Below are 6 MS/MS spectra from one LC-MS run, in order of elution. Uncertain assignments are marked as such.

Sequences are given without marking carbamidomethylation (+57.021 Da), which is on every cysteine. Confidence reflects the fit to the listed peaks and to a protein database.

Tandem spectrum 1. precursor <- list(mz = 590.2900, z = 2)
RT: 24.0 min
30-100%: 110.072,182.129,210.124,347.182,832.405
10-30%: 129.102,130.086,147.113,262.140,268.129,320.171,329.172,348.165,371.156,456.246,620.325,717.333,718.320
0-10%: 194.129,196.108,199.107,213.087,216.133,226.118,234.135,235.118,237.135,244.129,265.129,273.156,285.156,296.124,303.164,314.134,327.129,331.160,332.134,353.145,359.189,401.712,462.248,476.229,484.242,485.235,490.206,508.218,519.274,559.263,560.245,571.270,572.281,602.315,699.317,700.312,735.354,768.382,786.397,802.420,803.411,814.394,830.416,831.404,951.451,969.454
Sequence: IGTCQTKEDK
Estimated probability: 90%
Other candidates: n/a
PTMs: only the fixed ones
Mass error: +4.5 ppm
Backbone bonds with an ion: 4 of 9
Observed mass: 1178.565 Da
Explained peaks: 129.102 [y1-H2O], 130.086 [y1-NH3], 147.113 [y1], 244.129 [y2-H2O], 262.140 [y2], 519.274 [y4], 560.245 [b5], 602.315 [y5-H2O], 620.325 [y5]

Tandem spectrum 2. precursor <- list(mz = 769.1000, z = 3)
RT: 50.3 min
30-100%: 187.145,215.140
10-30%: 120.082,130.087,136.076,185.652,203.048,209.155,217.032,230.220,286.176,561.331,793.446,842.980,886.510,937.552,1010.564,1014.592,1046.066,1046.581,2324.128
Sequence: TLAFTSVDLTNKATGKLIAQGR
Estimated probability: 90%
Other candidates: n/a
PTMs: none
Mass error: -0.9 ppm
Backbone bonds with an ion: 6 of 21
Observed mass: 2304.278 Da
Explained peaks: 120.082 [imm. F], 187.145 [a2], 215.140 [b2], 286.176 [b3], 793.446 [y15²⁺], 842.980 [y16²⁺], 886.510 [y17²⁺], 1010.564 [y19²⁺], 1014.592 [y10], 1046.066 [y20²⁺]

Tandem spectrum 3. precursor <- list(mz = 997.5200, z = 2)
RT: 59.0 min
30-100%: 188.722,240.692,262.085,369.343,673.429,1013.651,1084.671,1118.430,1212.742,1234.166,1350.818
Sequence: NM(+15.99)EDYLQALNISLAVRK
Estimated probability: 90%
Other candidates: n/a
PTMs: oxidation on M2
Mass error: -2.4 ppm
Backbone bonds with an ion: 5 of 16
Observed mass: 1993.025 Da
Explained peaks: 262.085 [b2], 673.429 [y6], 1013.651 [y9], 1084.671 [y10], 1212.742 [y11]

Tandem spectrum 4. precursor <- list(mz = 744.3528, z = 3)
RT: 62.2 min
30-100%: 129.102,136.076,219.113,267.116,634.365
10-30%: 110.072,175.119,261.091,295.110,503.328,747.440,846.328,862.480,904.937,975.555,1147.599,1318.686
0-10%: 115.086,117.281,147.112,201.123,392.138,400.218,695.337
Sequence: YMEFDLNGNGDIDIMSLKR
Estimated probability: 90%
Other candidates: n/a
PTMs: none
Mass error: -1.5 ppm
Backbone bonds with an ion: 8 of 18
Observed mass: 2230.037 Da
Explained peaks: 136.076 [imm. Y], 175.119 [y1], 201.123 [internal SL], 261.091 [internal ME], 267.116 [a2], 295.110 [b2], 503.328 [y4], 634.365 [y5], 862.480 [y7], 975.555 [y8], 1147.599 [y10], 1318.686 [y12]

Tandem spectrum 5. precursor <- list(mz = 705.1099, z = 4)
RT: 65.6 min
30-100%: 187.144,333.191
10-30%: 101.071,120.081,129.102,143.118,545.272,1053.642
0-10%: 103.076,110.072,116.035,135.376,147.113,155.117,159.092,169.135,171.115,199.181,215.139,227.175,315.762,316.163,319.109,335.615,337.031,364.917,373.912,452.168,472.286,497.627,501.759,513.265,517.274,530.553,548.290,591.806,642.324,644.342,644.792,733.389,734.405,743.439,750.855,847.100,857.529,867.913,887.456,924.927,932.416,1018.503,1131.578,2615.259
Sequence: TLQM(+15.99)LRENLEEEAIIMKDVPDWK
Estimated probability: 90%
Other candidates: n/a
PTMs: oxidation on M4
Mass error: +0.6 ppm
Backbone bonds with an ion: 9 of 22
Observed mass: 2816.410 Da
Explained peaks: 101.071 [imm. Q], 129.102 [y1-H2O], 147.113 [y1], 159.092 [imm. W], 187.144 [a2], 199.181 [internal II-CO], 215.139 [b2], 227.175 [internal II], 316.163 [y2-NH3], 333.191 [y2], 501.759 [b8²⁺], 545.272 [y4], 644.342 [y5], 887.456 [y7], 1018.503 [y8], 1131.578 [y9]

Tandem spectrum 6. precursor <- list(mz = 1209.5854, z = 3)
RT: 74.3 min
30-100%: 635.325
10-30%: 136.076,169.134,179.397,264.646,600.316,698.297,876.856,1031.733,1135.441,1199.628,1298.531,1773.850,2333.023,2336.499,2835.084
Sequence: (+42.01)-MDSRIPYDDYPVVFLPAYENPPAWIPPHER
Estimated probability: 60%
Other candidates: n/a
Observed mass: 3625.734 Da
Explained peaks: 136.076 [imm. Y], 600.316 [y10²⁺], 635.325 [y5], 698.297 [b11²⁺], 1199.628 [y10], 1298.531 [b10], 1773.850 [y15]

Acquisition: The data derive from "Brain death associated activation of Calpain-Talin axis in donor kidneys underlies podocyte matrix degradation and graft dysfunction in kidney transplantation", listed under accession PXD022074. The sample is from Homo sapiens. The sample: run type: fraction series; material: kidney cortex biopsy, pooled; fraction: gel slice 22. Cleaved with trypsin. The instrument used was Q Exactive HF.